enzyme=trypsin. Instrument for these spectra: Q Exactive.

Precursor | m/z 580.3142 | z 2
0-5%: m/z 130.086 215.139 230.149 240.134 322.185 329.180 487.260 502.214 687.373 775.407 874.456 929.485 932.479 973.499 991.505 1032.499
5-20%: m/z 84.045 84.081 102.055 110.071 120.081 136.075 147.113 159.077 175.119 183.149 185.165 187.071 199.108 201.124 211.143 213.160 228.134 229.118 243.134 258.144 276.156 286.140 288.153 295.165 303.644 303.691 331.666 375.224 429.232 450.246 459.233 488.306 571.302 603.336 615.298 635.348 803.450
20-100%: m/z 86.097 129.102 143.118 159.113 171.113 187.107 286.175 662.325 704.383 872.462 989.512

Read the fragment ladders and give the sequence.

Since the precursor at m/z 580.3142 has charge 2+, its neutral mass is 1158.614 Da.

y-ion ladder, read starting at the C-terminus, from H2O plus a proton (19.018):
y1 147.113: +128.095 = K
y2 276.156: +129.043 = E
y3 375.224: +99.068 = V
y4 488.306: +113.082 = L/I
y5 603.336: +115.030 = D
y6 704.383: +101.047 = T
y7 803.450: +99.067 = V
y(n) 989.512: +186.062 = possibly W, or A + D, or E + G (order not shown)
Taking the last y ion from MH+ leaves 170.11 = possibly A + V, or G + L/I (order not shown)

b series | from N-terminus | start H+ (1.007):
b2 171.113: +170.106 = possibly A + V, or G + L/I (order not shown)
b3 228.134: +57.021 = G

Given the precursor mass, the b ion at 228.134 and the y ion at 803.450 break bonds that are 129.04 apart: E

Sequence with mass gaps: <170.106>GEVTDLVEK. I and L are not distinguished.

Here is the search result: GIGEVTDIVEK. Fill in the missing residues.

GI weighs 170.106, for the gap of 170.106.
The whole peptide comes to 1158.613 Da, against 1158.614 measured.

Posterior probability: 99%
Explained peaks: y1 at 147.113, y2 at 276.156, y3 at 375.224, y4 at 488.306, y5 at 603.336, y6 at 704.383, y7 at 803.450, y9 at 989.512, b2 at 171.113, b3 at 228.134, y1-H2O at 129.102, y1-NH3 at 130.086, y2-H2O at 258.144, a2 at 143.118, int GE-CO at 159.077, int IV-CO at 185.165, int GE at 187.071, int VT at 201.124, int IV at 213.160, int EV at 229.118, int GEV at 286.140, int VTDI at 429.232, Imm-E-H2O at 84.045, Imm-K-NH3 at 84.081, Imm-L/I at 86.097, Imm-E at 102.055